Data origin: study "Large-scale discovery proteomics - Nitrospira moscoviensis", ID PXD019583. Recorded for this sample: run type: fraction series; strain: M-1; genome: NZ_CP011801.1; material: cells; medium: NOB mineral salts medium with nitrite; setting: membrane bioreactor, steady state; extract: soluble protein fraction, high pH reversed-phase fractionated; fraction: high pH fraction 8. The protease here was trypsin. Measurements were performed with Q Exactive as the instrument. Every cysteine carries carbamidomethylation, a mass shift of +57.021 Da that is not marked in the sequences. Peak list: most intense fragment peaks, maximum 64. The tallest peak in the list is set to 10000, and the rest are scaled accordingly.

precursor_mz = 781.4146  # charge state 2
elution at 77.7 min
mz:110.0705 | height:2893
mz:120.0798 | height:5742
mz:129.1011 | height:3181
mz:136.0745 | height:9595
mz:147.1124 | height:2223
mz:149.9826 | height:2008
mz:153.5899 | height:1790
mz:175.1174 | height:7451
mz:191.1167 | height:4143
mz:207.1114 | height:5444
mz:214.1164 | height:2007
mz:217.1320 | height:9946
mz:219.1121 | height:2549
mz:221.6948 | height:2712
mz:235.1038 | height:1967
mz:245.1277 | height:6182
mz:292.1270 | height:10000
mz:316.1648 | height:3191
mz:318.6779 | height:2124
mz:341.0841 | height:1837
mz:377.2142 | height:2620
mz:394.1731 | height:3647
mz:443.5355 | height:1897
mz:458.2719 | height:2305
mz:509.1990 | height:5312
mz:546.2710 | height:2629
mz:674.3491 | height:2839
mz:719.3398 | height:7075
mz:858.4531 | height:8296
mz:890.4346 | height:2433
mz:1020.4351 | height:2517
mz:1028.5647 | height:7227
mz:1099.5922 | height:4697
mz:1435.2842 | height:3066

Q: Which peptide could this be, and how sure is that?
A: {"AFPFAGLALQAYHR": 0.99}

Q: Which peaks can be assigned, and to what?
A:
110.0705  Imm-H
120.0798  Imm-F
136.0745  Imm-Y
175.1174  y1
191.1167  a2
217.1320  internal-FP-CO
219.1121  b2
245.1277  internal-FP
316.1648  b3
546.2710  y4
674.3491  y5
858.4531  y7
1028.5647  y9
1099.5922  y10

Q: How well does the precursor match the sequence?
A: m/z calculated: 781.4173. Resulting error: -3.5 ppm.

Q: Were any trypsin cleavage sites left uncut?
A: None.

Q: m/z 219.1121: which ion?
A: The peak at m/z 219.1121 comes from b2, that is, the first 2 residues (AF), charge 1+.